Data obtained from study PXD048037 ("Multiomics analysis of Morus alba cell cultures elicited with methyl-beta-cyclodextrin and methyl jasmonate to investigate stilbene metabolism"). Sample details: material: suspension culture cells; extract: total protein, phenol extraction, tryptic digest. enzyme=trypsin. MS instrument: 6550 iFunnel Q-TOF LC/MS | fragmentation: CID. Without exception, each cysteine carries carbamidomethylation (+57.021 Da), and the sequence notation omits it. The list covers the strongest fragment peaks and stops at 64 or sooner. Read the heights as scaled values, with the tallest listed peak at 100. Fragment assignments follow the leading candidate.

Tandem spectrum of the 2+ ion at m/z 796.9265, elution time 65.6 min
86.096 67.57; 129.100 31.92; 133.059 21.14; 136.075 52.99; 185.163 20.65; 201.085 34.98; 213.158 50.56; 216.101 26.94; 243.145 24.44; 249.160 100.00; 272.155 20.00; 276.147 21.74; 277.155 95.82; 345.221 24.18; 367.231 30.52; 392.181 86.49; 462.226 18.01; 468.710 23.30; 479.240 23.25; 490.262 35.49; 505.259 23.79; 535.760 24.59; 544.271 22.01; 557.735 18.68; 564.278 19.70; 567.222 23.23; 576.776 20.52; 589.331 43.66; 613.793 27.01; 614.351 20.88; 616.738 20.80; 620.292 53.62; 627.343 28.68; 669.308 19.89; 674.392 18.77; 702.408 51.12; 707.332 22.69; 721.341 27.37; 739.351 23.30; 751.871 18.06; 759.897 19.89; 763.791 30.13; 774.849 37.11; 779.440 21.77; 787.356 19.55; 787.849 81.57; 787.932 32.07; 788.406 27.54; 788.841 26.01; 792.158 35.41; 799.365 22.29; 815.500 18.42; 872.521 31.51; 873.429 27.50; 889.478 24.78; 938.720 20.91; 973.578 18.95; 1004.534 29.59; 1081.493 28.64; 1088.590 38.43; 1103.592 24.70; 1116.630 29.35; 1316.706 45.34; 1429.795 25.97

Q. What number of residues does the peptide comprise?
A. Residue count: 14.

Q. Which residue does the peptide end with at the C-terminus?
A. Lysine [K].

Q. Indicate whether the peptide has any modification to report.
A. No, none to report.

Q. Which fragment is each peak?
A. 490.262 (y4+) | 589.331 (y5+) | 702.408 (y6+) | 815.500 (y7+) | 872.521 (y8+) | 973.578 (y9+) | 1088.590 (y10+) | 1316.706 (y12+) | 1429.795 (y13+) | 277.155 (b2+) | 392.181 (b3+) | 620.292 (b5+) | 721.341 (b6+) | 1004.534 (b9+) | 1103.592 (b10+) | 873.429 (b8-H2O+) | 249.160 (a2+) | 787.932 (parent-H2O++) | 185.163 (internal IV-CO) | 213.158 (internal IV) | 86.096 (imm. L/I) | 136.075 (imm. Y)

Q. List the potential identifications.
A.
* YLDLDTGIIVTNQK	probable, 90%

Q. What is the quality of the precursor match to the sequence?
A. The expected m/z is 796.9301, making the error -4.6 ppm.

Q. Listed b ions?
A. b2, b3, b5, b6, b9 and b10.